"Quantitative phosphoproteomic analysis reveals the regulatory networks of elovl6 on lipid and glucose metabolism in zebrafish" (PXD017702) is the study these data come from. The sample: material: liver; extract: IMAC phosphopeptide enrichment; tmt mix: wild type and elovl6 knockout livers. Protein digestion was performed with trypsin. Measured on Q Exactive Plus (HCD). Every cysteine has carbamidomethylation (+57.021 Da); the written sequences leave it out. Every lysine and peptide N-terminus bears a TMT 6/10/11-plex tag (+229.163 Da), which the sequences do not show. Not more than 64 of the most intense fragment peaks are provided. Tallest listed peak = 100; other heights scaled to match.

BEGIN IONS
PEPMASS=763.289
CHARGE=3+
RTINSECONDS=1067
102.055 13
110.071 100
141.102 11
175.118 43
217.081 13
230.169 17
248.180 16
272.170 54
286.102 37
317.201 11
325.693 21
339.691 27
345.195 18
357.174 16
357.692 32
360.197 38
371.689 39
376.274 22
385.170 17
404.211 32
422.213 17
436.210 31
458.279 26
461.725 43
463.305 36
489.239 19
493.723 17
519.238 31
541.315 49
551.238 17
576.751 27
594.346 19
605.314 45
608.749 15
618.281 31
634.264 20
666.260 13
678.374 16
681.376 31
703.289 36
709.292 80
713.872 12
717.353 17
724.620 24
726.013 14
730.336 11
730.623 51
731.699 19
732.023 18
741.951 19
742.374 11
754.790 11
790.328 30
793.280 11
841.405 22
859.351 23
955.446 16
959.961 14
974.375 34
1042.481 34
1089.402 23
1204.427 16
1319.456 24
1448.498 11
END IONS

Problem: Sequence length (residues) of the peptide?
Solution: 17 residues in total.

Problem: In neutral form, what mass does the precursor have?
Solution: 2286.845 Da, i.e. (m/z − 1.00728) × 3.

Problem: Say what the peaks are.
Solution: 175.118 is y1, 360.197 is y3, 489.239 is y4, 618.281 is y5, 790.328 is y7, 345.195 is b1, 458.279 is b2, 605.314 is b3, 742.374 is b4, 371.689 is b4^2+, 436.210 is b5^2+, 493.723 is b6^2+, 551.238 is b7^2+, 608.749 is b8^2+, 666.260 is b9^2+, 859.351 is y8-H3PO4, 974.375 is y9-H3PO4, 1089.402 is y10-H3PO4, 1204.427 is y11-H3PO4, 1319.456 is y12-H3PO4, 1448.498 is y13-H3PO4, 793.280 is y14-H3PO4^2+, 541.315 is b3-CH4SO, 678.374 is b4-CH4SO, 317.201 is a1, 730.623 is precursor-H3PO4^3+, 741.951 is precursor-CH4SO^3+, 102.055 is imm. E, 110.071 is imm. H, 230.169 is cleaved tag

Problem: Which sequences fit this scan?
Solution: DLM[Oxidation]HEDDDDS[Phospho]GDEEGQR - firm, 99%